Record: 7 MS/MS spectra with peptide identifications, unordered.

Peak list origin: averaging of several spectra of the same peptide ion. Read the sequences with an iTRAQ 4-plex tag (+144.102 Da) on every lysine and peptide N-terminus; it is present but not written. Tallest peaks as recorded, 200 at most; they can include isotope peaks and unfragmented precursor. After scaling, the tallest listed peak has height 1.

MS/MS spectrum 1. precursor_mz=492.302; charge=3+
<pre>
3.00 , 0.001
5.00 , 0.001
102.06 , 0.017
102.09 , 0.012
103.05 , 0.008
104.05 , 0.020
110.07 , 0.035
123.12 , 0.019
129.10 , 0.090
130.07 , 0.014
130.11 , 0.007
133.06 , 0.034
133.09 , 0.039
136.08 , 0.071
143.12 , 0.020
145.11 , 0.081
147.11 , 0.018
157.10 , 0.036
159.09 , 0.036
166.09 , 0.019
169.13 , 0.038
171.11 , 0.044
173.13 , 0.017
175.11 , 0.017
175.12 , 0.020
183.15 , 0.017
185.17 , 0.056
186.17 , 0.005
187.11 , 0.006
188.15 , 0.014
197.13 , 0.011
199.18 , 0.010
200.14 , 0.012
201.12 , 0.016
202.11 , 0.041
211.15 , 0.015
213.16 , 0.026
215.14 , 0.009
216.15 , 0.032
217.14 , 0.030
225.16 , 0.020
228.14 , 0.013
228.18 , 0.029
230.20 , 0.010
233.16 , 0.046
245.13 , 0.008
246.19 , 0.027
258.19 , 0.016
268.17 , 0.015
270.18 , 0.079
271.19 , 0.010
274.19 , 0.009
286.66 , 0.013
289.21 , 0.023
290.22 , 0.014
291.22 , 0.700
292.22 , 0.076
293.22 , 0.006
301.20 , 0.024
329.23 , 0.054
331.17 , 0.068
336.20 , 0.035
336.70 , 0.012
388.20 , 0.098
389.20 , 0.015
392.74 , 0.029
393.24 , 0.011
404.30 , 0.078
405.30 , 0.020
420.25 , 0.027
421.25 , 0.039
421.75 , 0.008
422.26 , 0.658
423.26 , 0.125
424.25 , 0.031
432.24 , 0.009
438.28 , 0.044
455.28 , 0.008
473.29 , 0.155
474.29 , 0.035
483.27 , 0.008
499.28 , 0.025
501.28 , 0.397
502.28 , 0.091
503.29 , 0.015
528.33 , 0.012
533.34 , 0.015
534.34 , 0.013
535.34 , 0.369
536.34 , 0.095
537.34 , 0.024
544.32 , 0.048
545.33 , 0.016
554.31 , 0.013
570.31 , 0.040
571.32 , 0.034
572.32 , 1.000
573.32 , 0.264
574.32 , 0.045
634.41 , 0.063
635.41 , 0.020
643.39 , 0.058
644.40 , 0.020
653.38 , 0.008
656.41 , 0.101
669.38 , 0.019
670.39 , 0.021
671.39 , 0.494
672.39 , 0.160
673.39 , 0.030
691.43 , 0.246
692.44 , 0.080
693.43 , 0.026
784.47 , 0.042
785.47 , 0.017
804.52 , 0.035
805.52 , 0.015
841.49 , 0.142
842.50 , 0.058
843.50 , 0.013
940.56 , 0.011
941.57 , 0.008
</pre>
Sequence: ADGLAVIGVLMK
Conf.: 0.99
Modifications: only the fixed ones; Calculated mass: 1473.8833 Da
Peak identities:
y1 291.22
y2 422.26
y3 535.34
y3^2 268.17
y4 634.41
y5 691.43
y6 804.52
b1 216.15
b2 331.17
b3 388.20
b4 501.28
b5 572.32
b6 671.39
b7 784.47
b8 841.49
b9 940.56
y1-17 274.19
b4-18 483.27
b5-18 554.31
b6-18 653.38
a1 188.15
a4 473.29
a5 544.32
a6 643.39
int(GV-28) 129.10
int(GL-28) 143.12
int(GV) 157.10
int(GL) 171.11
int(VI-28) 185.17
int(VI) 213.16
int(LM-28) 217.14
int(LM) 245.13
int(VIG) 270.18
imm(M) 104.05
whole tag 145.11
int(GV-28) iso1 130.11
int(VI-28) iso1 186.17
int(VIG) iso1 271.19
y1 iso1 292.22
y1 iso2 293.22
b3 iso1 389.20
y2 iso1 423.26
a4 iso1 474.29
b4 iso1 502.28
b4 iso2 503.29
y3 iso1 536.34
y3 iso2 537.34
a5 iso1 545.33
b5 iso1 573.32
b5 iso2 574.32
y4 iso1 635.41
a6 iso1 644.40
b6 iso1 672.39
b6 iso2 673.39
y5 iso1 692.44
y5 iso2 693.43
b7 iso1 785.47
y6 iso1 805.52
b8 iso1 842.50
b8 iso2 843.50
b9 iso1 941.57

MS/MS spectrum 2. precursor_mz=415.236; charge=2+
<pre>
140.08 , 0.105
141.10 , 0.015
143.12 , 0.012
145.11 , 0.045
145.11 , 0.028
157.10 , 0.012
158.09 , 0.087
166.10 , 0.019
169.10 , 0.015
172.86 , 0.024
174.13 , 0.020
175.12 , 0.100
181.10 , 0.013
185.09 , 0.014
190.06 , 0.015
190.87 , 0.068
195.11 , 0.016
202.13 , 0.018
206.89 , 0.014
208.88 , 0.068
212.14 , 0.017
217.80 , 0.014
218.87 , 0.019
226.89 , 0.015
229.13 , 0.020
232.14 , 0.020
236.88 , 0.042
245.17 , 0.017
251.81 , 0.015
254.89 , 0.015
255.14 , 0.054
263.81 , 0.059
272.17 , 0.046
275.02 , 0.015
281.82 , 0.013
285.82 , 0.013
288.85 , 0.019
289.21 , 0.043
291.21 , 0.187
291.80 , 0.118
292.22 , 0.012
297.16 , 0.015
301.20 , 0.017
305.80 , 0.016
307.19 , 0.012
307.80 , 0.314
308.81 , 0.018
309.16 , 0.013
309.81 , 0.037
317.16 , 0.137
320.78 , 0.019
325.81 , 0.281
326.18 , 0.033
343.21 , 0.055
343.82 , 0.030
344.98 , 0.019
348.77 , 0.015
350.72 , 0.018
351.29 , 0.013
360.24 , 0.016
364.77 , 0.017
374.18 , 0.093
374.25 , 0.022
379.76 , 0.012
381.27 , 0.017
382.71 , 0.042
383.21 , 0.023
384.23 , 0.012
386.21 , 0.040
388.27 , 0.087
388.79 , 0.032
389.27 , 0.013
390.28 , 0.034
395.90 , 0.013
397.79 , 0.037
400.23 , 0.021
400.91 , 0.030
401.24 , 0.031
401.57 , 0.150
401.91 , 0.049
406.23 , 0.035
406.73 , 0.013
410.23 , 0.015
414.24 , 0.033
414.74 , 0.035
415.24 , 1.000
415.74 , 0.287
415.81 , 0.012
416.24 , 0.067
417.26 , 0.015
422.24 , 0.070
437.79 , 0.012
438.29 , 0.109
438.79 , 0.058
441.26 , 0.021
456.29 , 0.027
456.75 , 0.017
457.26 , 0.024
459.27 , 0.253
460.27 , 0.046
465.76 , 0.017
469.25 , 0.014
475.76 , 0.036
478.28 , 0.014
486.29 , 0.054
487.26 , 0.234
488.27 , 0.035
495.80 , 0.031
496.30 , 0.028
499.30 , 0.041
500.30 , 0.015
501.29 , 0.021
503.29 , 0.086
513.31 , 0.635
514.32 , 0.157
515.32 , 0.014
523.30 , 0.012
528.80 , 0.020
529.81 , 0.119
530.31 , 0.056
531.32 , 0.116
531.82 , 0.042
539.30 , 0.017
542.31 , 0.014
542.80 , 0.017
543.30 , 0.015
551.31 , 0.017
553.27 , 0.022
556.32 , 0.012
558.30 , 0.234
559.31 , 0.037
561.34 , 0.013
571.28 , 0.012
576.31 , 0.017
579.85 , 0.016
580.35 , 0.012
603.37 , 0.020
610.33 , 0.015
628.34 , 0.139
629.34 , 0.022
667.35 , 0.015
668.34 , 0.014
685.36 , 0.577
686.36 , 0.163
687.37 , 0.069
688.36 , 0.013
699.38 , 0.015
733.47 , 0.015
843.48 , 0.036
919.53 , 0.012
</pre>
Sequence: GDGIAPR
Conf.: 0.99
Modifications: only the fixed ones; Calculated mass: 828.4576 Da
Peak identities:
y1 175.12
y2 272.17
y3 343.21
y4 456.29
y5 513.31
y6 628.34
b1 202.13
b2 317.16
b3 374.18
b4 487.26
b5 558.30
y1-17 158.09
y2-17 255.14
y3-17 326.18
y4-18 438.29
y6-18 610.33
b4-18 469.25
a1 174.13
a4 459.27
a5 530.31
prec-18^2 406.23
prec^2 415.24
whole tag 145.11
prec-18^2 iso1 406.73
prec^2 iso1 415.74
prec^2 iso2 416.24
a4 iso1 460.27
b4 iso1 488.27
y5 iso1 514.32
y5 iso2 515.32
b5 iso1 559.31
y6 iso1 629.34

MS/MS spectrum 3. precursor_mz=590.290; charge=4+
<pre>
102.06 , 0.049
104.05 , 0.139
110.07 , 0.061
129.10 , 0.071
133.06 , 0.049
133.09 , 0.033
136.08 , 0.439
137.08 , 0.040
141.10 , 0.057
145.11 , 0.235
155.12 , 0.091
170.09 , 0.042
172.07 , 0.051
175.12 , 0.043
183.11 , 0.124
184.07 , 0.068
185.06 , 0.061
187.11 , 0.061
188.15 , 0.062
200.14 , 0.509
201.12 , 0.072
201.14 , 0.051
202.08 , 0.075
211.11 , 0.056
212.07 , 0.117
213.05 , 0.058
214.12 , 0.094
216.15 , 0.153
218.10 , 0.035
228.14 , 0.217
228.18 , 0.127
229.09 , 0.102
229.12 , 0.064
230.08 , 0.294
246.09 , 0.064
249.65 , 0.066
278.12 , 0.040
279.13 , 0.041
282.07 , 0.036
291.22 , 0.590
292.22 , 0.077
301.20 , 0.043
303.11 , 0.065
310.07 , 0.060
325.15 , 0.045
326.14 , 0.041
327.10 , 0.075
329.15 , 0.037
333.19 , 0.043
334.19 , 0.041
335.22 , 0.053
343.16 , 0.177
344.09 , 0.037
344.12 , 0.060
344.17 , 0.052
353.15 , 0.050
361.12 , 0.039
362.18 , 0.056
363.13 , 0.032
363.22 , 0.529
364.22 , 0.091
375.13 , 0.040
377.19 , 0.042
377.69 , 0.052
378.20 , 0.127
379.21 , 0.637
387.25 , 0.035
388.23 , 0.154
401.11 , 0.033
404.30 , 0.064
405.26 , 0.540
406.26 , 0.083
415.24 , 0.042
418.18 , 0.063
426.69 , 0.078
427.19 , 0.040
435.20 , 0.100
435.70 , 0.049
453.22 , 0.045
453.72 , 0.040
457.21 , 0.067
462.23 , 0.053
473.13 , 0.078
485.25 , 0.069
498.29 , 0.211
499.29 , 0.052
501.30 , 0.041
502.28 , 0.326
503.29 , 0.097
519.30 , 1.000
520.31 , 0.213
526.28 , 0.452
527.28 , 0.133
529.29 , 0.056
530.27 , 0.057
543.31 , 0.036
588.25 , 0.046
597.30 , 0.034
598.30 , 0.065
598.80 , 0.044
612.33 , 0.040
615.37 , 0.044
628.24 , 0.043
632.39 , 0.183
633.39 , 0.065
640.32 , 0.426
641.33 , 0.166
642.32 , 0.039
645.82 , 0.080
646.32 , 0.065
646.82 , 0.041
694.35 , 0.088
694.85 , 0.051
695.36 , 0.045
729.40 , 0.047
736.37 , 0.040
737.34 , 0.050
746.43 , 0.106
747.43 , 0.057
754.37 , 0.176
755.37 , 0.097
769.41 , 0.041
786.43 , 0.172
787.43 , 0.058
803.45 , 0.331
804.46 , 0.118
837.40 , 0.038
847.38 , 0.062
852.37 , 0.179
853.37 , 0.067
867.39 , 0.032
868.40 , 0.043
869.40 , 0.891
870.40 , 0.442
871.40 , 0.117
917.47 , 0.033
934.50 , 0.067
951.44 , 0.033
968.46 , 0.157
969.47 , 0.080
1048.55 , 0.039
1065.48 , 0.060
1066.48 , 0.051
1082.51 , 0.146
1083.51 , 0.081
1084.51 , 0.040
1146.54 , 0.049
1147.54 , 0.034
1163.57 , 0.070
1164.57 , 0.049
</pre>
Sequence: AFYNNDVNIDNMGNINNK
Conf.: 0.99
Modifications: only the fixed ones; Calculated mass: 2357.1314 Da
Peak identities:
y1 291.22
y2 405.26
y3 519.30
y4 632.39
y5 746.43
y6 803.45
y7 934.50
y8 1048.55
y9 1163.57
b1 216.15
b2 363.22
b3 526.28
b4 640.32
b5 754.37
b6 869.40
b7 968.46
b8 1082.51
y2-18 387.25
y2-17 388.23
y3-18 501.30
y3-17 502.28
y4-17 615.37
y5-17 729.40
y6-17 786.43
y7-17 917.47
y9-17 1146.54
b5-17 737.34
b6-17 852.37
b7-17 951.44
b8-17 1065.48
a1 188.15
a2 335.22
a3 498.29
a4 612.33
int(GN) 172.07
int(NI-28) 200.14
int(ID-28) 201.12
int(ND-28) 202.08
int(VN) 214.12
int(NM-28) 218.10
int(NI) 228.14
int(NN) 229.09
int(ID) 229.12
int(ND) 230.08
int(NM) 246.09
int(YN) 278.12
int(NMG) 303.11
int(NDV) 329.15
int(NID) 343.16
int(NND) 344.12
int(DNM) 361.12
int(NIDN) 457.21
imm(M) 104.05
imm(Y) 136.08
whole tag 145.11
imm(Y) iso1 137.08
int(NI-28) iso1 201.14
y1 iso1 292.22
int(NID) iso1 344.17
b2 iso1 364.22
y2 iso1 406.26
a3 iso1 499.29
y3-17 iso1 503.29
y3 iso1 520.31
b3 iso1 527.28
y4 iso1 633.39
b4 iso1 641.33
b4 iso2 642.32
y5 iso1 747.43
b5 iso1 755.37
y6-17 iso1 787.43
y6 iso1 804.46
b6-17 iso1 853.37
b6 iso1 870.40
b6 iso2 871.40
b7 iso1 969.47
b8-17 iso1 1066.48
b8 iso1 1083.51
b8 iso2 1084.51
y9-17 iso1 1147.54
y9 iso1 1164.57

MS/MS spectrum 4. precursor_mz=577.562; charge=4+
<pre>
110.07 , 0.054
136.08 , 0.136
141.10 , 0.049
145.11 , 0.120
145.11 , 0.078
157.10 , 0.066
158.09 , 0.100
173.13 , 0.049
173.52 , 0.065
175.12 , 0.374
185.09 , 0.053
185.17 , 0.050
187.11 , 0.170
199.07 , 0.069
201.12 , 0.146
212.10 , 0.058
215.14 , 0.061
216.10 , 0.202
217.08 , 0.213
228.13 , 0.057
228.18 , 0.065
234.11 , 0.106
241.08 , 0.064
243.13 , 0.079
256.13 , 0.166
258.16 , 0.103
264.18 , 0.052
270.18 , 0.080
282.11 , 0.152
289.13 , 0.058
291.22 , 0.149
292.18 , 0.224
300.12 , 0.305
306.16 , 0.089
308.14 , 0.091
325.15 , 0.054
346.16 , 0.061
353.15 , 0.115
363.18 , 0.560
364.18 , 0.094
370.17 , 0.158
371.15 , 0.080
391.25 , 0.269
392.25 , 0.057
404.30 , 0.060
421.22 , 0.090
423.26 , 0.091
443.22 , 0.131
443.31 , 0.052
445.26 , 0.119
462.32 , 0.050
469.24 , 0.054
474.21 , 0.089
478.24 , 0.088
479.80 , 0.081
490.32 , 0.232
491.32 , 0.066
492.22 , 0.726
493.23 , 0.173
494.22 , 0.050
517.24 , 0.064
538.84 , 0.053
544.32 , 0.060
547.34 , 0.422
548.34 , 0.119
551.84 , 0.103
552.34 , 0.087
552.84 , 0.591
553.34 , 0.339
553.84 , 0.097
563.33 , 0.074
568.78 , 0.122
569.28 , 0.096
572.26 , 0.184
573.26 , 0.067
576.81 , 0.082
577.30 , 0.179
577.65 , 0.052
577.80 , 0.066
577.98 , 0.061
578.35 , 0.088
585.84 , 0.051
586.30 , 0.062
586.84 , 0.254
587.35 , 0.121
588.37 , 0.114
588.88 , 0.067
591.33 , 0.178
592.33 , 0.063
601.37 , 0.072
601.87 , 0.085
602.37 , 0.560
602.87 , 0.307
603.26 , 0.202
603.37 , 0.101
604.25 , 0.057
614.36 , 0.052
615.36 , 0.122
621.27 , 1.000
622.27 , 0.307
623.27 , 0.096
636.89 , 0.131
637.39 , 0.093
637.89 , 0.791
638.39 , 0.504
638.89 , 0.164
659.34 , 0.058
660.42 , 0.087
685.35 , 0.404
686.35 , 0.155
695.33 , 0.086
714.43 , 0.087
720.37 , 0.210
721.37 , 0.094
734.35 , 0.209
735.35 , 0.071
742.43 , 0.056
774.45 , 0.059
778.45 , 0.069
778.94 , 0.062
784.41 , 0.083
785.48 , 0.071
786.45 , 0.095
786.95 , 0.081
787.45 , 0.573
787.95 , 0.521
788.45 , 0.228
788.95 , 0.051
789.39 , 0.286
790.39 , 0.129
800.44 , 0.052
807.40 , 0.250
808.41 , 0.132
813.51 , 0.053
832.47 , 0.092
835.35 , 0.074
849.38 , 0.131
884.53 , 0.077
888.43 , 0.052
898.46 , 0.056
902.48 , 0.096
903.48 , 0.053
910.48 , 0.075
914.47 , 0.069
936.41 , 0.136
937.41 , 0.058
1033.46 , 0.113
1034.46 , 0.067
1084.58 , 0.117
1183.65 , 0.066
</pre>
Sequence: FVVGLGDKVAPSDIEEGMR
Conf.: 0.99
Modifications: only the fixed ones; Calculated mass: 2306.2184 Da
Peak identities:
y1 175.12
y2 306.16
y3 363.18
y4 492.22
y5 621.27
y6 734.35
y7 849.38
y8 936.41
y9 1033.46
y9^2 517.24
b1 292.18
b2 391.25
b3 490.32
b4 547.34
b5 660.42
b7 832.47
b8^2 552.84
b9^2 602.37
b10^2 637.89
b13^2 787.45
y1-17 158.09
y2-17 289.13
y3-17 346.16
y4-18 474.21
y5-18 603.26
b8-17^2 544.32
b13-18^2 778.45
a1 264.18
a3 462.32
int(VG) 157.10
int(PS) 185.09
int(IE-28) 215.14
int(GLG) 228.13
int(IE) 243.13
int(APS) 256.13
int(VGL) 270.18
int(PSD-18) 282.11
int(PSD) 300.12
int(APSD) 371.15
int(KVA) 443.31
int(GDK) 445.26
whole tag 145.11
y3 iso1 364.18
b2 iso1 392.25
b3 iso1 491.32
y4 iso1 493.23
y4 iso2 494.22
b4 iso1 548.34
b8^2 iso1 553.34
b8^2 iso2 553.84
b9^2 iso1 602.87
b9^2 iso2 603.37
y5-18 iso1 604.25
y5 iso1 622.27
y5 iso2 623.27
b10^2 iso1 638.39
b10^2 iso2 638.89
y6 iso1 735.35
b13-18^2 iso1 778.94
b13^2 iso1 787.95
b13^2 iso2 788.45
b13^2 iso3 788.95
y8 iso1 937.41
y9 iso1 1034.46

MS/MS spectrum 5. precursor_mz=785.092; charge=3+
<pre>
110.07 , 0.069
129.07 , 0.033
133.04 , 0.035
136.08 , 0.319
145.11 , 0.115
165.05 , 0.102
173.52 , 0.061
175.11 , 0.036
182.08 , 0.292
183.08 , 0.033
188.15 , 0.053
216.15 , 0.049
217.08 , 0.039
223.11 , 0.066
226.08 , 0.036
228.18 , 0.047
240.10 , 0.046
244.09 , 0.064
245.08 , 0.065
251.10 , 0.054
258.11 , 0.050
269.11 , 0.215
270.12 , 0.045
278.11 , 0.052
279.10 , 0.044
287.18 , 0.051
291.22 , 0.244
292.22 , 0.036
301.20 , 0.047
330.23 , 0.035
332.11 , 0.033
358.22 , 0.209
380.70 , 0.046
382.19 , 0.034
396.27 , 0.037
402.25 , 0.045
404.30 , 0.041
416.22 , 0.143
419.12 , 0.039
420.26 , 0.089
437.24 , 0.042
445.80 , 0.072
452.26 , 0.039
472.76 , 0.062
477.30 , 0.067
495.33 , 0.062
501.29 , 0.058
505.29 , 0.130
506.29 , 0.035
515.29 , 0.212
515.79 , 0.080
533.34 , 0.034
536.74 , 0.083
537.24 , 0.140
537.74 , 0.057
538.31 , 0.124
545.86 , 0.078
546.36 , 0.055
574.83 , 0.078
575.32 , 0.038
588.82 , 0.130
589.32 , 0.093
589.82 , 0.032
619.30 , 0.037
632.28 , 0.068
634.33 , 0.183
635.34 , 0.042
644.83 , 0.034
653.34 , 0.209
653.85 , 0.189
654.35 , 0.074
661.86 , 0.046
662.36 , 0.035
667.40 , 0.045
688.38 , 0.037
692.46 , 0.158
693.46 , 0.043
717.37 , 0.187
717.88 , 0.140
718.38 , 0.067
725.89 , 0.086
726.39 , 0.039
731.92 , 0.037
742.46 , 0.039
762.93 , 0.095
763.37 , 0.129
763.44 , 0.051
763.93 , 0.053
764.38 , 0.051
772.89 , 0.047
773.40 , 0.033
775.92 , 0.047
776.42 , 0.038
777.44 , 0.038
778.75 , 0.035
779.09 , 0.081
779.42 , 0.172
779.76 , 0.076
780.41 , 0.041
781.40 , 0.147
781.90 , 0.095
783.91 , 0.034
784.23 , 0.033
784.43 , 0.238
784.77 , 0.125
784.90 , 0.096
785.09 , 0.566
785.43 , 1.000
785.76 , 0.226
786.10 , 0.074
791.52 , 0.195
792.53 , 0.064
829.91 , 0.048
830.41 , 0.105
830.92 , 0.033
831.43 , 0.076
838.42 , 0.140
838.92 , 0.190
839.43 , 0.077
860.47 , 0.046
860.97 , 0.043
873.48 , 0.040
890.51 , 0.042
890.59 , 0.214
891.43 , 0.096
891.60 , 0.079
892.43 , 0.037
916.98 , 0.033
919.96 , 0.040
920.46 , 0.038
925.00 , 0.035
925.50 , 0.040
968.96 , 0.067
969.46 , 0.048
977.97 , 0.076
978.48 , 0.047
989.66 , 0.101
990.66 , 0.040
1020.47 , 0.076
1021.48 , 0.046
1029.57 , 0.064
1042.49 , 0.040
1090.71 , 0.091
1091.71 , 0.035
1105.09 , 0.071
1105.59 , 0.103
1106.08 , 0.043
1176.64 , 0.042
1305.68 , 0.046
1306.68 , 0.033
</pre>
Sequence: AAAFEEQENETVVVKEK
Conf.: 0.99
Modifications: only the fixed ones; Calculated mass: 2352.2538 Da
Peak identities:
y1 291.22
y2 420.26
y3 692.46
y4 791.52
y4^2 396.27
y5 890.59
y5^2 445.80
y6 989.66
y6^2 495.33
y7 1090.71
y7^2 545.86
y9^2 667.40
y10^2 731.92
y12^2 860.47
y13^2 925.00
b1 216.15
b2 287.18
b3 358.22
b4 505.29
b5 634.33
b6 763.37
b7 891.43
b8 1020.47
y2-18 402.25
a1 188.15
a3 330.23
a4 477.30
prec-18^3 779.09
prec-17^3 779.42
prec^3 785.09
whole tag 145.11
y1 iso1 292.22
b4 iso1 506.29
y7^2 iso1 546.36
b5 iso1 635.34
y3 iso1 693.46
b6 iso1 764.38
prec-17^3 iso1 779.76
prec^3 iso1 785.43
prec^3 iso2 785.76
prec^3 iso3 786.10
y4 iso1 792.53
y12^2 iso1 860.97
y5 iso1 891.60
b7 iso1 892.43
y13^2 iso1 925.50
y6 iso1 990.66
b8 iso1 1021.48
y7 iso1 1091.71

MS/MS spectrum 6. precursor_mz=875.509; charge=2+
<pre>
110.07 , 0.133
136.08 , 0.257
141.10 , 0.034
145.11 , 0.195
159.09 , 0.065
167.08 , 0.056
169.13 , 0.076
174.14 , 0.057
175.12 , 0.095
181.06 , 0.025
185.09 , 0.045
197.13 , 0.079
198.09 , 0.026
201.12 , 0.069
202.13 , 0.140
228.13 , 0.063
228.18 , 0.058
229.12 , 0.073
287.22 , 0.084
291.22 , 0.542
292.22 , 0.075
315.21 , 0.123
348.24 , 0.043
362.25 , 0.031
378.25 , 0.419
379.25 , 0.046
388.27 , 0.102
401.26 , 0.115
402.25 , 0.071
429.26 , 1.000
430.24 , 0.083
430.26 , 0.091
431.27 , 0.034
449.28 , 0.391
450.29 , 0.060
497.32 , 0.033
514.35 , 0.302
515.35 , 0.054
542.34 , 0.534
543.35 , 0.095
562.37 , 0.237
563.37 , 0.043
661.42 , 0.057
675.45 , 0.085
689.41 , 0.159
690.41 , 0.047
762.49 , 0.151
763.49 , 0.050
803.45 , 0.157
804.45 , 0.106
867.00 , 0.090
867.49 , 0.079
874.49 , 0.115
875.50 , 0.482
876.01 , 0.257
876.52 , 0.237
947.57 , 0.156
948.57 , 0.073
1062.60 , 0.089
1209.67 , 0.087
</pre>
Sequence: GLNIFNANSLLASK
Conf.: 0.99
Modifications: only the fixed ones; Calculated mass: 1749.0029 Da
Peak identities:
y1 291.22
y2 378.25
y3 449.28
y4 562.37
y5 675.45
y6 762.49
y8 947.57
b1 202.13
b2 315.21
b3 429.26
b4 542.34
b5 689.41
b6 803.45
y3-18 431.27
a1 174.14
a2 287.22
a3 401.26
a4 514.35
a5 661.42
prec-17^2 867.00
prec^2 875.50
int(SL) 201.12
int(LN) 228.13
whole tag 145.11
y1 iso1 292.22
y2 iso1 379.25
b3 iso1 430.26
y3 iso1 450.29
a4 iso1 515.35
b4 iso1 543.35
y4 iso1 563.37
b5 iso1 690.41
y6 iso1 763.49
b6 iso1 804.45
prec-17^2 iso1 867.49
prec^2 iso1 876.01
prec^2 iso2 876.52
y8 iso1 948.57

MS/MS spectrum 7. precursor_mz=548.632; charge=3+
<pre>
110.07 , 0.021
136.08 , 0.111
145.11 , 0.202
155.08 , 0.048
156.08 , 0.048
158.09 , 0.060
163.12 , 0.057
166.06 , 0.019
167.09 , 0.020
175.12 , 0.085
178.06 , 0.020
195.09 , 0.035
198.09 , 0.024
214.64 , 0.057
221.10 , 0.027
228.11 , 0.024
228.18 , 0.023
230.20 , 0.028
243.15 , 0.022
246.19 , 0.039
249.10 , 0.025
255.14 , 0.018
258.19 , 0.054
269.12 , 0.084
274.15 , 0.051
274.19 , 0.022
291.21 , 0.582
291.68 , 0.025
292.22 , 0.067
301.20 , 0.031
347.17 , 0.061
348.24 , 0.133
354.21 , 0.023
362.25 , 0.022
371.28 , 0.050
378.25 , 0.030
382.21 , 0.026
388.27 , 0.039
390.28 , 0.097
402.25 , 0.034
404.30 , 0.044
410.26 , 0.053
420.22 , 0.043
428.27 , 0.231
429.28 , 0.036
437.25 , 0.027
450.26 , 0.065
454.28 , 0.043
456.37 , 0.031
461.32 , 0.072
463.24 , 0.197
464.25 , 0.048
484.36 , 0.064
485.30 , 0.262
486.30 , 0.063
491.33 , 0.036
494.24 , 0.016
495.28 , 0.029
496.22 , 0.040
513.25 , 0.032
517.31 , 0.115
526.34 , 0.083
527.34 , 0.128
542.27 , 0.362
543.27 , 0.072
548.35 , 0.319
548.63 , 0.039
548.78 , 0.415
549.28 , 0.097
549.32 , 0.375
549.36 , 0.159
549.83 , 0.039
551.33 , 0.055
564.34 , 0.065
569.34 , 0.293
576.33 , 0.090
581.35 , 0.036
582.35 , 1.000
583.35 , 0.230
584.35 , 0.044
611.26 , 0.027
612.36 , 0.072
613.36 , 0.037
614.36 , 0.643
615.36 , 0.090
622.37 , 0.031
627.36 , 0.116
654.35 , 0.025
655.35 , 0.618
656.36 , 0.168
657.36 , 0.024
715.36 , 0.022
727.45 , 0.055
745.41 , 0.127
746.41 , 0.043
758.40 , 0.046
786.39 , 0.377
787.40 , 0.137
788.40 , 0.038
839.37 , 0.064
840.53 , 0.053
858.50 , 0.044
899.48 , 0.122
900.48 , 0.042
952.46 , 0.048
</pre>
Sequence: EPGNLMIYPGHK
Conf.: 0.99
Modifications: only the fixed ones; Calculated mass: 1642.8745 Da
Peak identities:
y1 291.21
y2 428.27
y2^2 214.64
y3 485.30
y3^2 243.15
y4 582.35
y4^2 291.68
y5 745.41
y6 858.50
b1 274.15
b4 542.27
b5 655.35
b6 786.39
b7 899.48
y1-17 274.19
y2-18 410.26
y4-18 564.34
a5 627.36
a6 758.40
prec^3 548.63
int(PG) 155.08
int(GH-28) 167.09
int(GH) 195.09
int(PGN) 269.12
int(PGNL) 382.21
int(PGNLM) 513.25
imm(H) 110.07
imm(Y) 136.08
whole tag 145.11
y1 iso1 292.22
y2 iso1 429.28
y3 iso1 486.30
b4 iso1 543.27
y4 iso1 583.35
y4 iso2 584.35
b5 iso1 656.36
b5 iso2 657.36
y5 iso1 746.41
b6 iso1 787.40
b6 iso2 788.40
b7 iso1 900.48

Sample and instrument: The specimen is from Plasmodium falciparum. Precursor fragmentation: HCD.